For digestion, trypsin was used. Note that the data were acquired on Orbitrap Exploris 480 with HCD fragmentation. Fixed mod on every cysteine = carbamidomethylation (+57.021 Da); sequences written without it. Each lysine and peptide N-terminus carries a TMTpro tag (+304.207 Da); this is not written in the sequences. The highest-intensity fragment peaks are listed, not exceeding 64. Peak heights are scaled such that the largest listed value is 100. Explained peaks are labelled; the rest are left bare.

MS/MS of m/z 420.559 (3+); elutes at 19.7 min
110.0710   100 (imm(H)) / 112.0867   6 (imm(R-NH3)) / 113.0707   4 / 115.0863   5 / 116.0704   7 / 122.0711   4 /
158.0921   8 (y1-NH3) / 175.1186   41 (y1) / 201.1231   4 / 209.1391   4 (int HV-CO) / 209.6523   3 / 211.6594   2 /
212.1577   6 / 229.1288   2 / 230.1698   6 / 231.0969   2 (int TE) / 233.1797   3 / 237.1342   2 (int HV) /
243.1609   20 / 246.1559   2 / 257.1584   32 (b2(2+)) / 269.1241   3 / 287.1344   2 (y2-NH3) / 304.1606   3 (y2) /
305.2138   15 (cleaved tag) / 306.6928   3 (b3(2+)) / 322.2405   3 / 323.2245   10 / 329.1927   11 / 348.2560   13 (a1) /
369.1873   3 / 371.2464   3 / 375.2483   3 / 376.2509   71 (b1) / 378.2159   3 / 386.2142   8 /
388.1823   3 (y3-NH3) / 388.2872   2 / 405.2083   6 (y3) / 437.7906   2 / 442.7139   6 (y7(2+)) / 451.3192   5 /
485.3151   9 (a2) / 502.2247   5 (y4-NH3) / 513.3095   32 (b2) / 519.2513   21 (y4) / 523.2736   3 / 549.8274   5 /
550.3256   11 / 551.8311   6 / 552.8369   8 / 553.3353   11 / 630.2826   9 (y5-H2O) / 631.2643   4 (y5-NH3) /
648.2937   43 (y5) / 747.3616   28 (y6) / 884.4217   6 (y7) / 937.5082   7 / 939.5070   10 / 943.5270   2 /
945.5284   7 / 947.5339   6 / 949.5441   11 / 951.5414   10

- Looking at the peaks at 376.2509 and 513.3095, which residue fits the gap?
  The gap equals 137.0586 and corresponds to histidine (H), which has a residue mass of 137.0589.

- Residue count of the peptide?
  Length: 8 residues.

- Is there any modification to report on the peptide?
  The answer is no.

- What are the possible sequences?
  AHVENTER [99%]

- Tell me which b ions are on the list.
  b1, b2 and b3.